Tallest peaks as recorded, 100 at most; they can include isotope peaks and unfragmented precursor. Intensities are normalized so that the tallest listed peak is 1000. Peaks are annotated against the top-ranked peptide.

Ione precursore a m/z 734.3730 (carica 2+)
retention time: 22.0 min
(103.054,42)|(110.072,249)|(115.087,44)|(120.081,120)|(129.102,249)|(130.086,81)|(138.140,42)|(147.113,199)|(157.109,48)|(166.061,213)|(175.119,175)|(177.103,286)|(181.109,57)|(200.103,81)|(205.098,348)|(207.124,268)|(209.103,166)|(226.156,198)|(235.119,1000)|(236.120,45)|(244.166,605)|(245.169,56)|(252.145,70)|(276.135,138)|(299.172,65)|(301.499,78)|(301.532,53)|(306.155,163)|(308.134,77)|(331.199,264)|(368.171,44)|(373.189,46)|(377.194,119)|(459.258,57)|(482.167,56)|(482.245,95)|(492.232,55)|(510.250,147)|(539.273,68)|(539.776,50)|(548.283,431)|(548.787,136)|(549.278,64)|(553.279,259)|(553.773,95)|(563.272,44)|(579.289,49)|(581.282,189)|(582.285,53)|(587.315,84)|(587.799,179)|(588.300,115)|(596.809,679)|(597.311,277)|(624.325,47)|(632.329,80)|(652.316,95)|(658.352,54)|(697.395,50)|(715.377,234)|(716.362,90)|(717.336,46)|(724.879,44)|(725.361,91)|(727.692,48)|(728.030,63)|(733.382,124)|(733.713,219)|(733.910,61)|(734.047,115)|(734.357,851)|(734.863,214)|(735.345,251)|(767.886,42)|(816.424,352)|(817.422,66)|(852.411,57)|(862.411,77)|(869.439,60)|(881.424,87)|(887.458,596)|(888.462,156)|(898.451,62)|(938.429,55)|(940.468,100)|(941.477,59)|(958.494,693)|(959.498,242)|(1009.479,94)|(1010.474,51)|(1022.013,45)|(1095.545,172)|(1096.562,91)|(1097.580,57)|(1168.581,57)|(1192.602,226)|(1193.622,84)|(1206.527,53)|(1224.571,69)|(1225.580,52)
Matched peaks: [(110.07, "Imm-H"), (120.08, "Imm-F"), (129.10, "y1-H2O"), (130.09, "y1-NH3"), (147.11, "y1"), (177.10, "a2"), (181.11, "internal HA-CO"), (200.10, "internal AQ"), (205.10, "b2"), (207.12, "internal PH-CO"), (209.10, "internal HA"), (226.16, "y2-H2O"), (235.12, "internal PH"), (236.12, "internal PH M+1"), (244.17, "y2"), (245.17, "y2 M+1"), (276.14, "b3"), (306.16, "internal APH"), (331.20, "y3"), (373.19, "b4"), (377.19, "b8^2"), (459.26, "y4"), (492.23, "b5-H2O"), (510.25, "b5"), (539.27, "y12-H2O^2"), (539.78, "y12-H2O^2 M+1"), (548.28, "y12^2"), (548.79, "y12^2 M+1"), (563.27, "b6-H2O"), (581.28, "b6"), (582.29, "b6 M+1"), (587.32, "y6"), (587.80, "y13-H2O^2"), (588.30, "y13-H2O^2 M+1"), (596.81, "y13^2"), (597.31, "y13^2 M+1"), (624.33, "a7"), (632.33, "y14^2"), (652.32, "b7"), (658.35, "y7"), (715.38, "y8"), (725.36, "prec-H2O^2"), (816.42, "y9"), (817.42, "y9 M+1"), (869.44, "y10-H2O"), (881.42, "b10"), (887.46, "y10"), (888.46, "y10 M+1"), (940.47, "y11-H2O"), (941.48, "y11-H2O M+1"), (958.49, "y11"), (959.50, "y11 M+1"), (1009.48, "b12"), (1010.47, "b12 M+1"), (1095.55, "y12"), (1192.60, "y13"), (1224.57, "b14"), (1225.58, "b14 M+1")]
ID: GFAPHAATGAGAQSPK (99%)
Modifications: none
Chemical formula: C64H98N20O20
Precursor mass error: +3.3 ppm
Share of listed intensity explained: 71%
Backbone bonds with an ion: 13 of 15

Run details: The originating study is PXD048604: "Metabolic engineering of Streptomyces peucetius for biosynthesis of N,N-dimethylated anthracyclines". Material from Streptomyces peucetius subsp. caesius was analysed. Protease for the digest: trypsin. Recorded with HCD fragmentation (instrument: Q Exactive HF).